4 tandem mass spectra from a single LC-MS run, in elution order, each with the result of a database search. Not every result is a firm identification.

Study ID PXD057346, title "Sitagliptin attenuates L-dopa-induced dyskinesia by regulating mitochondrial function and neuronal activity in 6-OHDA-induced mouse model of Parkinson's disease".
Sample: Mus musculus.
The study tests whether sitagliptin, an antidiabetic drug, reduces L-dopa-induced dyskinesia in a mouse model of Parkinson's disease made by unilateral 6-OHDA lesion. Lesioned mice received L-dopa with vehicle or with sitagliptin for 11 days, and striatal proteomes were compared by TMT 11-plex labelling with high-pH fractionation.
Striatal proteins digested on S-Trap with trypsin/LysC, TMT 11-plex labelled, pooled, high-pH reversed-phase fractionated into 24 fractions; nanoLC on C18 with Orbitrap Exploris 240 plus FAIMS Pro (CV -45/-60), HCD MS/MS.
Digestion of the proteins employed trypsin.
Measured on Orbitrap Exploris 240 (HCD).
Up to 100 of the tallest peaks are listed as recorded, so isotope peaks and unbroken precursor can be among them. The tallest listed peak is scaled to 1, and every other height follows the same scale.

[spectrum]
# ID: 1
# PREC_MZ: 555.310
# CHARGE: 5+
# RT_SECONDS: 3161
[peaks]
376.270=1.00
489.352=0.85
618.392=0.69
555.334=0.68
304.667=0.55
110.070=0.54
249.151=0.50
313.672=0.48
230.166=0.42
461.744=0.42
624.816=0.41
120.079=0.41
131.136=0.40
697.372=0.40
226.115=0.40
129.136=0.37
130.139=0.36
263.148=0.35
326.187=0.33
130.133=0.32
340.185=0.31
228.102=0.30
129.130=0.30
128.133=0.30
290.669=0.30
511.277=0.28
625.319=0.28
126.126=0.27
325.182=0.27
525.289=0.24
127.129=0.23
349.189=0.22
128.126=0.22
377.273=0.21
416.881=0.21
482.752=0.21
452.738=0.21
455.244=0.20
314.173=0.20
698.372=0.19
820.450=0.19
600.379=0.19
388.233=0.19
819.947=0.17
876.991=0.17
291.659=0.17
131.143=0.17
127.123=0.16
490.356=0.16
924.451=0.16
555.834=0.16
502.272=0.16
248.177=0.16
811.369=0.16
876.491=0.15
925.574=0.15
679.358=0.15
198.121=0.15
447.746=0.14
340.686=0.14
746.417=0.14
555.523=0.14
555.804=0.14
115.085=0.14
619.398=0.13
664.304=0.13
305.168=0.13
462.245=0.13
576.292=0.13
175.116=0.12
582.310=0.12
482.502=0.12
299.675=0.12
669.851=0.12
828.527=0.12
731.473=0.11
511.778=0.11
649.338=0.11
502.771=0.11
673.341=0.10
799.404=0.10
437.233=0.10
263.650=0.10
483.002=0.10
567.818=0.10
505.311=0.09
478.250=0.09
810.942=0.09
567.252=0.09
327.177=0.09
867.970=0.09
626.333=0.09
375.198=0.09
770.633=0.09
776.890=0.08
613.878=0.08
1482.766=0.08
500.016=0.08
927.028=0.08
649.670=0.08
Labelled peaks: y1 +K(+229.16) (376.27) | y2 +L (489.35) | y3 +E (618.39) | y4 +L (731.47) | y5 +P (828.53) | y6 +P (925.57) | y10 2+ (746.42) | y11 2+ +F (819.95) | y12 2+ +L (876.49) | b2 +(+229.16)-AS (388.23) | b3 +H (525.29) | b3 2+ (263.15) | b4 +T (626.33) | b4 2+ (313.67) | b5 +A (697.37) | b5 2+ (349.19) | b7 2+ +PQ (461.74) | b8 2+ +V (511.28) | b9 2+ +L (567.82) | y3-H2O (600.38) | y11-H2O 2+ (810.94) | y12-NH3 2+ (867.97) | b4-H2O 2+ (304.67) | b5-H2O (679.36) | b5-H2O 2+ (340.19) | b7-H2O 2+ (452.74) | b8-H2O 2+ (502.27) | int PQ-CO (198.12) | int PQ (226.12) | int PQV (325.18) | int EPPL (437.23) | int SH(+57.02)RE (567.25) | Imm-H (110.07) | Imm-F (120.08) | cleaved tag (230.17) | tag reporter (126.13) | tag reporter (127.12) | tag reporter (127.13) | tag reporter (128.13) | tag reporter (128.13) | tag reporter (129.13) | tag reporter (129.14) | tag reporter (130.13) | tag reporter (130.14) | tag reporter (131.14) | tag reporter (131.14) | b3 2+ isotope (263.65) | b4-H2O 2+ isotope (305.17) | b4 2+ isotope (314.17) | b5-H2O 2+ isotope (340.69) | y1 isotope (377.27) | b7 2+ isotope (462.25) | y2 isotope (490.36) | b8-H2O 2+ isotope (502.77) | b8 2+ isotope (511.78) | y3 isotope (619.40) | b5 isotope (698.37) | y11 2+ isotope (820.45) | y12 2+ isotope (876.99)
Best hit: (+229.16)-ASHTAPQVLFSH(+57.02)REPPLELK(+229.16) [0.70] / other [0.30]

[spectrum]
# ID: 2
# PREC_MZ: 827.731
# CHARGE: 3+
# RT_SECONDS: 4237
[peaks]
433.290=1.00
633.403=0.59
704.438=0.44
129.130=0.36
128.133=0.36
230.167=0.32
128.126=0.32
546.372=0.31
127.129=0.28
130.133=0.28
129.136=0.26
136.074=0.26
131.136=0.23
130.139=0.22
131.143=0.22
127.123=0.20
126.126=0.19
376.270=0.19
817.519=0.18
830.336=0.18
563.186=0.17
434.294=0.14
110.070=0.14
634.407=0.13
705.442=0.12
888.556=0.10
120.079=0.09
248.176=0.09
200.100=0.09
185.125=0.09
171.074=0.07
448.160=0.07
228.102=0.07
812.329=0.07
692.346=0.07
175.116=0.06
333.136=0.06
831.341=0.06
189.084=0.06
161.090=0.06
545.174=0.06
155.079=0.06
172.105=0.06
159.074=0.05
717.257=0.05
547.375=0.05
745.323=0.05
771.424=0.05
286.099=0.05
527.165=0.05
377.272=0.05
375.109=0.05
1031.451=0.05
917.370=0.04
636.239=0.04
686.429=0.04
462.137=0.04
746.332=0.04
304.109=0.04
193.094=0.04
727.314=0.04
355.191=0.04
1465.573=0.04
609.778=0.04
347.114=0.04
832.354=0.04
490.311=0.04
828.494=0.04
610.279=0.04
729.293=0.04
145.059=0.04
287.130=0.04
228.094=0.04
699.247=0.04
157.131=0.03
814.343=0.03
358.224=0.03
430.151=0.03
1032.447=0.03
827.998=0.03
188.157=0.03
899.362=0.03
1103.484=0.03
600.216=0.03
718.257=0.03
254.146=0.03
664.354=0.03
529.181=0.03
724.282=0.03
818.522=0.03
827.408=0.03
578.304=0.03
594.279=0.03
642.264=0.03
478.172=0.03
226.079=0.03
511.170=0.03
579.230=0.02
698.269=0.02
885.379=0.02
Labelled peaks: y1 +K(+229.16) (376.27) | y2 +G (433.29) | y3 +L (546.37) | y4 +S (633.40) | y5 +A (704.44) | y6 +L (817.52) | y7 +A (888.56) | b2 +TS (189.08) | b4 +GS (333.14) | b5 +D (448.16) | b6 +D (563.19) | b8 +PG (717.26) | b9 +L (830.34) | b10 +S (917.37) | b16 (1465.57) | y5-H2O (686.43) | b2-H2O (171.07) | b3-H2O (228.09) | b5-H2O (430.15) | b6-H2O (545.17) | b8-H2O (699.25) | b9-H2O (812.33) | b10-H2O (899.36) | a2 (161.09) | int SG (145.06) | int PG (155.08) | int AL-CO (157.13) | int SA (159.07) | int AQ-CO (172.11) | int AL (185.13) | int AQ (200.10) | int STD-H2O (286.10) | int SAQ (287.13) | int STD (304.11) | int SGSD (347.11) | int PGLS (355.19) | int GSDD (375.11) | cleaved tag (230.17) | tag reporter (126.13) | tag reporter (127.12) | tag reporter (127.13) | tag reporter (128.13) | tag reporter (128.13) | tag reporter (129.13) | tag reporter (129.14) | tag reporter (130.13) | tag reporter (130.14) | tag reporter (131.14) | tag reporter (131.14) | y1 isotope (377.27) | y2 isotope (434.29) | y3 isotope (547.38) | y4 isotope (634.41) | y5 isotope (705.44) | b8 isotope (718.26) | y6 isotope (818.52) | b9 isotope (831.34)
Best hit: TSGSDDPGLSSSTDSAQALASLGK(+229.16) [0.99]
Mods: a TMT 6/10/11-plex tag on K24; Order not fixed by the main ion series: T1-S2, G3-S4, P7-G8, S11-A16

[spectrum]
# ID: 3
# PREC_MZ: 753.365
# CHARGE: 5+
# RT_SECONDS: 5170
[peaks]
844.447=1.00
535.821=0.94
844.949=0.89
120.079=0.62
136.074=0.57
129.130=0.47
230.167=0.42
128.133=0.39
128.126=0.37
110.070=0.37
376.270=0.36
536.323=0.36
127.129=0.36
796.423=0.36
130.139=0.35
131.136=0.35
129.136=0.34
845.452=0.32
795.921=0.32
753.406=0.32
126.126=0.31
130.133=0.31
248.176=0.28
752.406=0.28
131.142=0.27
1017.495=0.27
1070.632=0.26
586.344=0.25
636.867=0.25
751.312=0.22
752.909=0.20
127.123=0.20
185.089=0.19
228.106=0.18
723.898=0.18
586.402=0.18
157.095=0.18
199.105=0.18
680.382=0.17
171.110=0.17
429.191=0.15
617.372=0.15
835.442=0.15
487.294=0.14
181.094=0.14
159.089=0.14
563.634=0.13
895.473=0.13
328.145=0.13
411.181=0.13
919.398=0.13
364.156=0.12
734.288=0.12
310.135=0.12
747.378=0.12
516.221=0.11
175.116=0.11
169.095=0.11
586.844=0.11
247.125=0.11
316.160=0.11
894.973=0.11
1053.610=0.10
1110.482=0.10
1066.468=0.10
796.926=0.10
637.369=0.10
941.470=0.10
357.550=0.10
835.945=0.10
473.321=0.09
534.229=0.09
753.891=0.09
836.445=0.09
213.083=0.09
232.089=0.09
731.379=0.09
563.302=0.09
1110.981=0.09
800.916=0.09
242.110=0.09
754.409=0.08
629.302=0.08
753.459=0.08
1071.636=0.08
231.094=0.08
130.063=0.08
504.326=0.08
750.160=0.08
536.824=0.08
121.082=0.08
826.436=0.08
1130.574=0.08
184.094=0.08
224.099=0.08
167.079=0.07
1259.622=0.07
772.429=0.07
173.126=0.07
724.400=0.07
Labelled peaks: y1 +K(+229.16) (376.27) | y3 +PL (586.40) | y7 2+ (487.29) | y8 +P (1070.63) | y8 2+ (535.82) | y8 3+ (357.55) | y9 2+ +T (586.34) | y10 2+ +T (636.87) | y11 2+ +S (680.38) | y12 2+ +S (723.90) | y14 2+ +SG (795.92) | y15 2+ +P (844.45) | y15 3+ (563.30) | y16 2+ +T (894.97) | b3 +SGS (232.09) | b7 (751.31) | b9 +PA (919.40) | b10 +F (1066.47) | y8-NH3 (1053.61) | y15-H2O 2+ (835.44) | b7-NH3 (734.29) | int SP-CO (157.10) | int SP-H2O (167.08) | int PA (169.10) | int PT-CO (171.11) | int PT-H2O (181.09) | int SP (185.09) | int PT (199.11) | int TE-H2O (213.08) | int PSG-H2O (224.10) | int TE (231.09) | int PSG (242.11) | int PTE-H2O (310.14) | int PAF (316.16) | int PTE (328.15) | int PTET (429.19) | int PAFMS (534.23) | Imm-F (120.08) | Imm-Y (136.07) | cleaved tag (230.17) | tag reporter (126.13) | tag reporter (127.12) | tag reporter (127.13) | tag reporter (128.13) | tag reporter (128.13) | tag reporter (129.13) | tag reporter (129.14) | tag reporter (130.13) | tag reporter (130.14) | tag reporter (131.14) | tag reporter (131.14) | Imm-F isotope (121.08) | y8 2+ isotope (536.32) | y8 2+ 2nd isotope (536.82) | y15 3+ isotope (563.63) | y9 2+ isotope (586.84) | y10 2+ isotope (637.37) | y12 2+ isotope (724.40) | y14 2+ isotope (796.42) | y14 2+ 2nd isotope (796.93) | y15-H2O 2+ isotope (835.95) | y15-H2O 2+ 2nd isotope (836.45) | y15 2+ isotope (844.95) | y15 2+ 2nd isotope (845.45) | y16 2+ isotope (895.47) | y8 isotope (1071.64)
Best hit: SGSEYNLPAFMSLYSPTETPSGSSTTPSSGRPLK(+229.16) [0.99]
Mods: a TMT 6/10/11-plex tag on K34; Order not fixed by the main ion series: S1-S3, E4-L7, P8-A9, M11-E18, S21-G22, S28-R31, P32-L33

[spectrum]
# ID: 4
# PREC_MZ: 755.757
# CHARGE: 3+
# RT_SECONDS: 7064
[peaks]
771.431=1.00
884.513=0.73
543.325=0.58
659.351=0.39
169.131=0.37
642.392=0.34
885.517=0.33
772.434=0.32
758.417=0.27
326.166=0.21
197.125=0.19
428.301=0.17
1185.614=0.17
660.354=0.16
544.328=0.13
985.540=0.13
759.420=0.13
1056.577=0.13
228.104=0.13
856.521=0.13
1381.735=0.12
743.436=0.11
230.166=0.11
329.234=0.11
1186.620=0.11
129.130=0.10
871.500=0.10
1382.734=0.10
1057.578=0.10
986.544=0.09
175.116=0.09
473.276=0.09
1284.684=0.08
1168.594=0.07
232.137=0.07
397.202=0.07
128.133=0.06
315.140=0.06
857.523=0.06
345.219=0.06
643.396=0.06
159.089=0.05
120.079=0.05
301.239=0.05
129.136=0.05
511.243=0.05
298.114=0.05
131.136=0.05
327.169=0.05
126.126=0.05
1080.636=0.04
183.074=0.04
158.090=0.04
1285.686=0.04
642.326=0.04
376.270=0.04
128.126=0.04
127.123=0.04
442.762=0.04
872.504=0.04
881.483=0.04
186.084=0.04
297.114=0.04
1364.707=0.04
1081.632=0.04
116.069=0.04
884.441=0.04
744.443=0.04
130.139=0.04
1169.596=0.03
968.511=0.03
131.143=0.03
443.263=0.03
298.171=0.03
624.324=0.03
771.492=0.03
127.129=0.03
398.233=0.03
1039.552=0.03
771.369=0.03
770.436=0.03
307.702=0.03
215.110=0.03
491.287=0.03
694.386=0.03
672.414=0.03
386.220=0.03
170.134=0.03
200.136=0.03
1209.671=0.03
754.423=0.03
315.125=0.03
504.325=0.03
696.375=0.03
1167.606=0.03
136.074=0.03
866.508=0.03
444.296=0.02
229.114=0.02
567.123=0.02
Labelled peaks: y1 +R (175.12) | y2 +G (232.14) | y3 +L (345.22) | y4 +Q (473.28) | y5 +W (659.35) | y6 +V (758.42) | y7 +L (871.50) | y8 +N (985.54) | y9 +A (1056.58) | y10 +E (1185.61) | y11 +V (1284.68) | y12 +P (1381.74) | b1 +(+229.16)-V (329.23) | b2 +V (428.30) | b3 +N(+0.98) (543.33) | b4 +V (642.39) | b5 +E (771.43) | b6 +L (884.51) | b8 +PV (1080.64) | b9 +E (1209.67) | y1-NH3 (158.09) | y2-NH3 (215.11) | y5-NH3 (642.33) | y8-NH3 (968.51) | y9-NH3 (1039.55) | y10-H2O (1167.61) | y10-NH3 (1168.59) | y12-NH3 (1364.71) | b6-H2O (866.51) | a1 (301.24) | a5 (743.44) | a6 (856.52) | int PV-CO (169.13) | int AN (186.08) | int PV (197.13) | int VE (229.11) | int EAN-H2O (297.11) | int EAN (315.13) | int WQ (315.14) | int PVE (326.17) | int PVEA (397.20) | int ANLV (398.23) | int PVEAN (511.24) | int PVEANL (624.32) | Imm-W (159.09) | cleaved tag (230.17) | tag reporter (126.13) | tag reporter (127.12) | tag reporter (127.13) | tag reporter (128.13) | tag reporter (128.13) | tag reporter (129.13) | tag reporter (129.14) | tag reporter (130.14) | tag reporter (131.14) | tag reporter (131.14) | int PV-CO isotope (170.13) | int PVE isotope (327.17) | b3 isotope (544.33) | b4 isotope (643.40) | y5 isotope (660.35) | a5 isotope (744.44) | y6 isotope (759.42) | b5 isotope (772.43) | a6 isotope (857.52) | y7 isotope (872.50) | b6 isotope (885.52) | y8 isotope (986.54) | y9 isotope (1057.58) | b8 isotope (1081.63) | y10-NH3 isotope (1169.60) | y10 isotope (1186.62) | y11 isotope (1285.69) | y12 isotope (1382.73)
Best hit: (+229.16)-VVN(+0.98)VELPVEANLVWQLGR [0.99]
Mods: a TMT 6/10/11-plex tag on the N-terminus and deamidation on N3; Order not fixed by the main ion series: none